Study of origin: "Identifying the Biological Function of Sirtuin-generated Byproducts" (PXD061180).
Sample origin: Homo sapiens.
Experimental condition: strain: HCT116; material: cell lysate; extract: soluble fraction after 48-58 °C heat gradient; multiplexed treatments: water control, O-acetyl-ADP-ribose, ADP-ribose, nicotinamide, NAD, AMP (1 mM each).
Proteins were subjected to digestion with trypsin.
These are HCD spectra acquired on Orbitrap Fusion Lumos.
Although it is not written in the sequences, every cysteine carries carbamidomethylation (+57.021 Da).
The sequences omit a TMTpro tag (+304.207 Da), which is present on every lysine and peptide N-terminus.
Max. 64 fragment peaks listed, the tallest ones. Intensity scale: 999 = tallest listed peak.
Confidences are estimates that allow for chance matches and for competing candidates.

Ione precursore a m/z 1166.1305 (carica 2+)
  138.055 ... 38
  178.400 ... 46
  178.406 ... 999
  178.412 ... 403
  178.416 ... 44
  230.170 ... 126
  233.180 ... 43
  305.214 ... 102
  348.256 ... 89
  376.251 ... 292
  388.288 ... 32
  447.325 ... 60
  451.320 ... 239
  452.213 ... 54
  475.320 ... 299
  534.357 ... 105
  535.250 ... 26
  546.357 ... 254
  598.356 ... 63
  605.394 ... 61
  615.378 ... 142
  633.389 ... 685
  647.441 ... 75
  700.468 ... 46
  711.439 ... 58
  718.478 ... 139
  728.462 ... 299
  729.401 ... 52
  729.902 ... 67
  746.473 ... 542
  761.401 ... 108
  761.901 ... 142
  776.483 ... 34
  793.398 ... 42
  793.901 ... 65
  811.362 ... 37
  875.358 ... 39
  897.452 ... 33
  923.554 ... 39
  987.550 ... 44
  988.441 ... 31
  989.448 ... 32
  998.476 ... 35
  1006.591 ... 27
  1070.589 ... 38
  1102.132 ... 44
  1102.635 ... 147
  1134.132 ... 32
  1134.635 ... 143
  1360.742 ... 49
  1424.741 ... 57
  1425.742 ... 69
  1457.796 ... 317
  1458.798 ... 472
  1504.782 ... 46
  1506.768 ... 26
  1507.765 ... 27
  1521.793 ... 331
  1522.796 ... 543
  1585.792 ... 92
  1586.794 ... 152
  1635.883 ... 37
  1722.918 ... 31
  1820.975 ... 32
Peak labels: cleaved tag = 305.214; a1 = 348.256; b1 = 376.251; a2 = 447.325; y1 = 451.320; int(PPEQ) = 452.213; b2 = 475.320; y2-CH4SO = 534.357; b3 = 546.357; y2 = 598.356; a4 = 605.394; b4-H2O = 615.378; b4 = 633.389; y3-CH4SO = 647.441; y3 = 711.439; a5 = 718.478; b5-H2O = 728.462; b5 = 746.473; y10-CH4SO++ = 761.401; y10-CH4SO++ isotope = 761.901; y4-CH4SO = 776.483; y10++ = 793.398; y10++ isotope = 793.901; y5-CH4SO = 923.554; y5 = 987.550; y6-CH4SO = 1070.589; p-CH4SO++ = 1134.132; y9-CH4SO = 1424.741; y9-CH4SO isotope = 1425.742; y10-CH4SO = 1521.793; y10-CH4SO isotope = 1522.796; y10 = 1585.792; y10 isotope = 1586.794
Putative peptide: AVASLPPEQM(ox)FELM(ox)K
Match confidence: secure
Modifications: oxidation on M10 and oxidation on M14
Chemical formula: C92[13C]14H173N19[15N]4O30S2
Monoisotopic mass: 2330.2511 Da
Mass error: -2.0 ppm
Matched intensity: 60%
Bond coverage: 9 of 14
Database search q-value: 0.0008
Observed mass: 2330.246 Da
Residues the ladder does not order: P6-M10, F11-E12